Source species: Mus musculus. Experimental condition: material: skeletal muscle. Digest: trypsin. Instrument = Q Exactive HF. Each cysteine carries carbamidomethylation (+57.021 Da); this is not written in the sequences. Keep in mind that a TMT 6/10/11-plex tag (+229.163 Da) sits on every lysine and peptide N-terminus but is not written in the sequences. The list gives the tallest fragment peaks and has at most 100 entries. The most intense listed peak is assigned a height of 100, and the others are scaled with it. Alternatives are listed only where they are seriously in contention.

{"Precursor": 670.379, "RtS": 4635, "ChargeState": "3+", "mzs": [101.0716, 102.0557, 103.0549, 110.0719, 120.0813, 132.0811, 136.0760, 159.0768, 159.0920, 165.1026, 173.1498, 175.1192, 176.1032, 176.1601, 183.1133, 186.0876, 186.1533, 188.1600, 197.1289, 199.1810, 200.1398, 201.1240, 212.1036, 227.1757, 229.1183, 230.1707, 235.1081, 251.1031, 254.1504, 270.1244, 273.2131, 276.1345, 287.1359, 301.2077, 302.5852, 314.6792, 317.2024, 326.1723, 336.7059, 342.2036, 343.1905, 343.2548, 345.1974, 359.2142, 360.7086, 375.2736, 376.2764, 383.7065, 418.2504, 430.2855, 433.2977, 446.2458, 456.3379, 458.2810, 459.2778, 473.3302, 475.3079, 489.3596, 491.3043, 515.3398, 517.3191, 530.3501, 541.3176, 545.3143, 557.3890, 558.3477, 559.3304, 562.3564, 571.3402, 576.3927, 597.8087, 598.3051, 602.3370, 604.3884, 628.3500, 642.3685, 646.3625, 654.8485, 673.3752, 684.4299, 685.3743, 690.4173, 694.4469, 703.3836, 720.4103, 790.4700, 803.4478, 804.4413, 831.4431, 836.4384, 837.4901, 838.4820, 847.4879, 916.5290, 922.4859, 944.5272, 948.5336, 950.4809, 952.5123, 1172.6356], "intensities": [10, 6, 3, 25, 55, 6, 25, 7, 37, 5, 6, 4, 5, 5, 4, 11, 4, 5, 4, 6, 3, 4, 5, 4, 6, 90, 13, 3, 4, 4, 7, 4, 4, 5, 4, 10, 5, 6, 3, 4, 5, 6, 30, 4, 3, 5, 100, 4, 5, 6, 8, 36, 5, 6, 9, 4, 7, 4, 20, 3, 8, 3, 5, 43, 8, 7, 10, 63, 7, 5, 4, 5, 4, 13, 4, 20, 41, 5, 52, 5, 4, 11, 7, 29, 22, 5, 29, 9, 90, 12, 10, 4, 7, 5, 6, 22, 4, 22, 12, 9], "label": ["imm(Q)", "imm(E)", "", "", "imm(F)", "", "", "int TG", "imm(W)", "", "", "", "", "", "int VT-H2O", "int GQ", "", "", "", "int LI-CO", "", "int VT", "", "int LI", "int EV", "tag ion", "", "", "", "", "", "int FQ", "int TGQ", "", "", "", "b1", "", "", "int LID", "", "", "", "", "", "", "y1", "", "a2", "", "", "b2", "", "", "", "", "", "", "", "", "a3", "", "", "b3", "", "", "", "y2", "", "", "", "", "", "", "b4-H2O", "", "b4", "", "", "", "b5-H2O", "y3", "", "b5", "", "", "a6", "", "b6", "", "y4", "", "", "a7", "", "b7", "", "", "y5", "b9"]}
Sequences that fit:
1) SEVTGQLIDFQWK	almost certain, 99%
Molecular formula: C87[13C]8H147N19[15N]2O26 | Monoisotopic mass: 2008.1035 Da | Share of listed intensity explained: 59% | Bond coverage: 12 of 12 | Protein: COMM domain-containing protein 6 (Commd6, Q3V4B5) | Residues: 15-27 | Organism: Mus musculus | Order taken from the database: none